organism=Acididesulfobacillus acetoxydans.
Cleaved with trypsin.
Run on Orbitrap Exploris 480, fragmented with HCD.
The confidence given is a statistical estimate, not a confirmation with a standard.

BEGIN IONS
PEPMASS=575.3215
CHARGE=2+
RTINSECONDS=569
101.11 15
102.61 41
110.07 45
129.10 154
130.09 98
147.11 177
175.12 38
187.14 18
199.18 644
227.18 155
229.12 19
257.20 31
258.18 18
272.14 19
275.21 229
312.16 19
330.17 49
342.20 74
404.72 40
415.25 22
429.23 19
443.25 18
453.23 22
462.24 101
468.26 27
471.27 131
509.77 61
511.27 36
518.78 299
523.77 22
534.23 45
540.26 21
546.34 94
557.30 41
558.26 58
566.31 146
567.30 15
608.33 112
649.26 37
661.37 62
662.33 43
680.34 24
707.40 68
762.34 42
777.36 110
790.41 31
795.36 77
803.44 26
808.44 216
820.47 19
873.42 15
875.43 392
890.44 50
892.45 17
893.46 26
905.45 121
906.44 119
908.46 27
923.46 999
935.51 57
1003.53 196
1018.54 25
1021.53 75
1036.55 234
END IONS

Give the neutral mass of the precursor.
M = (m/z − 1.00728) × 2 = 1148.628 Da.

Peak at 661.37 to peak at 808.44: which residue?
The gap equals 147.07 and corresponds to phenylalanine (F), which has a residue mass of 147.07.

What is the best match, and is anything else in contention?
IIDFDRDKK
Est. probability: 99%

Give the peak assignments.
923.46 [y7+], 199.18 [a2+], 875.43 [b7+], 518.78 [y8++], 1036.55 [y8+], 275.21 [y2+], 808.44 [y6+], 1003.53 [b8+], 147.11 [y1+], 227.18 [b2+], 129.10 [y1-H2O+], 566.31 [precursor-H2O++], 905.45 [y7-H2O+], 906.44 [y7-NH3+], 462.24 [y7++], 130.09 [y1-NH3+], 546.34 [y4+], 342.20 [b3+], 661.37 [y5+], 509.77 [y8-H2O++], 534.23 [DFDR internal], 404.72 [y6++], 257.20 [y2-H2O+], 1018.54 [y8-H2O+], 453.23 [y7-H2O++], 272.14 [DR internal], 229.12 [ID internal], 258.18 [y2-NH3+], 101.11 [imm(K)]

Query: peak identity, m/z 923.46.
m/z 923.46 = y7+; the last 7 residues (DFDRDKK), charge 1+.

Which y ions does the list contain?
y1, y2, y4, y5, y6, y7 and y8.